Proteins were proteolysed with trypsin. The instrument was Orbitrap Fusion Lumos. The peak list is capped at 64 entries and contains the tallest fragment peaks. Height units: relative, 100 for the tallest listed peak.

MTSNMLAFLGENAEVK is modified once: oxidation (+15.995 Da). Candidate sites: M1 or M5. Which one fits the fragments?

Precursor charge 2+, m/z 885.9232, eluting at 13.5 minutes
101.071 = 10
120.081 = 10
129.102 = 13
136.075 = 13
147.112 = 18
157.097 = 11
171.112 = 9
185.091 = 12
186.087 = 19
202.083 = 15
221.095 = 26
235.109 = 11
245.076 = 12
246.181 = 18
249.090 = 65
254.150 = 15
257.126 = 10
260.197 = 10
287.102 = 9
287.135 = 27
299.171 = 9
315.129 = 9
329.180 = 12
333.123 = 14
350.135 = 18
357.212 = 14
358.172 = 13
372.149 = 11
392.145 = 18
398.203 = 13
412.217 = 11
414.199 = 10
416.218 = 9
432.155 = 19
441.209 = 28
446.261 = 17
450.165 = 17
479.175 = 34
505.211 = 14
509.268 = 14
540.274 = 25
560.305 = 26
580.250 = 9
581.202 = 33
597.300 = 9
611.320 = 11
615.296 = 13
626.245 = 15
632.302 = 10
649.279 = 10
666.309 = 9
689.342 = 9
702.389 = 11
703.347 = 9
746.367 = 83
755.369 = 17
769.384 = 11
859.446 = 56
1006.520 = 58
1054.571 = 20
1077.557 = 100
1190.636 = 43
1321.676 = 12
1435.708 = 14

A modification at M1 accounts for b2 at 249.090, b4 at 450.165 and y12 at 1321.676, whereas one at M5 does not. site: M1 | peptide: M[+15.9949]TSNMLAFLGENAEVK.

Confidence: 0.99
Ion assignments: [(147.112, "y1"), (246.181, "y2"), (446.261, "y4"), (560.305, "y5"), (689.342, "y6"), (746.367, "y7"), (859.446, "y8"), (1006.520, "y9"), (1077.557, "y10"), (1190.636, "y11"), (1321.676, "y12"), (249.090, "b2"), (450.165, "b4"), (581.202, "b5"), (129.102, "y1-H2O"), (357.212, "y3-H2O"), (185.091, "b2-CH4SO"), (432.155, "b4-H2O"), (221.095, "a2"), (171.112, "internal LG"), (186.087, "internal NA"), (202.083, "internal SN"), (315.129, "internal ENA"), (333.123, "internal SNM"), (372.149, "internal GENA"), (414.199, "internal LGEN"), (120.081, "imm F")]